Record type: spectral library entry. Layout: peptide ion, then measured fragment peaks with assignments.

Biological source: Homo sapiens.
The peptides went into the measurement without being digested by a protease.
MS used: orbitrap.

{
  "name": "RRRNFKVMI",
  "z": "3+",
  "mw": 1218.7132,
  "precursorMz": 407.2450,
  "peaks": [[110.071, 29], [111.044, 3], [112.087, 5, "imm. R-NH3"], [116.071, 4], [119.049, 6], [120.081, 19, "imm. F"], [121.065, 3], [125.060, 4], [129.055, 5], [129.102, 34], [131.070, 3], [132.102, 22, "y1"], [133.086, 7], [136.076, 100], [140.082, 3], [151.112, 11], [156.979, 3], [157.108, 3, "b2^2"], [175.072, 3], [176.118, 4], [192.074, 4], [203.081, 9], [217.137, 3], [226.737, 3], [227.029, 5], [227.037, 4], [235.144, 7], [235.159, 6, "b3^2"], [247.145, 5], [247.636, 3], [249.820, 4], [263.141, 5, "y2"], [266.159, 5], [284.853, 3], [295.166, 5], [307.691, 4], [308.189, 5], [310.535, 17], [315.195, 3], [316.481, 7], [319.867, 4], [321.688, 11], [322.189, 14], [332.539, 16], [334.727, 9], [343.207, 8], [365.715, 9, "b5^2"], [385.220, 4], [385.719, 13], [389.157, 4], [399.715, 4], [400.237, 4], [412.736, 5], [429.270, 3], [435.774, 6], [444.288, 9], [448.229, 4], [449.279, 4], [449.767, 11], [453.264, 4], [461.779, 11], [463.763, 6], [470.290, 7, "b7-H2O^2"], [470.788, 9, "b7-NH3^2"], [498.304, 7], [507.319, 4], [522.305, 6], [530.818, 9], [544.818, 5, "b8^2"], [548.283, 11], [607.367, 6], [625.342, 4], [635.362, 8], [661.365, 6], [686.640, 3], [713.401, 17, "b5-NH3"], [747.447, 21], [756.890, 4], [761.465, 4], [770.431, 15], [772.437, 4], [784.477, 9], [798.427, 18], [816.435, 9], [830.452, 8], [841.489, 47, "b6-NH3"], [858.517, 87, "b6"], [881.498, 18], [912.562, 47], [929.522, 6], [929.589, 75, "a7"], [939.575, 31, "b7-H2O"], [957.585, 27, "b7"], [970.605, 14], [1012.628, 70], [1023.596, 30], [1040.617, 26], [1106.636, 11], [1179.404, 7], [1179.508, 8]]
}
P(correct): 99%